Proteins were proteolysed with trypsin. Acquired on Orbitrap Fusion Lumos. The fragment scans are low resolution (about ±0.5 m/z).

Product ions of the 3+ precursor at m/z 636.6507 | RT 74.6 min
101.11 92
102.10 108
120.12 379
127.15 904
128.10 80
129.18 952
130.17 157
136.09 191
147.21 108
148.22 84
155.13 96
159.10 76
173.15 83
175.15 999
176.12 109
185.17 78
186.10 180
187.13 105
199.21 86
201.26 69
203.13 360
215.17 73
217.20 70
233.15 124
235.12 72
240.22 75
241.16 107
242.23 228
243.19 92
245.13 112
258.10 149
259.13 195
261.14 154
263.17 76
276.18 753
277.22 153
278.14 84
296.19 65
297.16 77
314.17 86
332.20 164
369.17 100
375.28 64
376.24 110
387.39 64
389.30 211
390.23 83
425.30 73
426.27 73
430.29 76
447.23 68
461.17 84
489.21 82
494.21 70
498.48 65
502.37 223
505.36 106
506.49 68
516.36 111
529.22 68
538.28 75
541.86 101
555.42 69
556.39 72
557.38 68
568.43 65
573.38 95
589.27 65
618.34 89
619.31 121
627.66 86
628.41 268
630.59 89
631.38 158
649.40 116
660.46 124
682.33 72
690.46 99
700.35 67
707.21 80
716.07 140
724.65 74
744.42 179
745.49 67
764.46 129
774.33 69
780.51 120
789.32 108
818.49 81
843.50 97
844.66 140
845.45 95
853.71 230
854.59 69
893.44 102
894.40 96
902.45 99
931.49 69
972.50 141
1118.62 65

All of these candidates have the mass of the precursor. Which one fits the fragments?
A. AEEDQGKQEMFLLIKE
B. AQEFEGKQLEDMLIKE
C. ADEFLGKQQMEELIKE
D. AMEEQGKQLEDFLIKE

Option D. Tally of matched b and y ions: 10 for A, 7 for B, 6 for C and 21 for D.

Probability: 0.99
Assignments: 175.15: a2 | 276.18: y2 | 120.12: imm(F) | 203.13: b2 | 853.71: y14++ | 502.37: y4 | 389.30: y3 | 259.13: y2-NH3 | 332.20: b3 | 764.46: y6 | 660.46: y11++ | 649.40: y5 | 893.44: y7 | 902.45: b8 | 618.34: a6 | 314.17: b3-H2O | 461.17: b4 | 185.17: b2-H2O | 724.65: y12++ | 774.33: b7 | 447.23: y7++ | 589.27: b5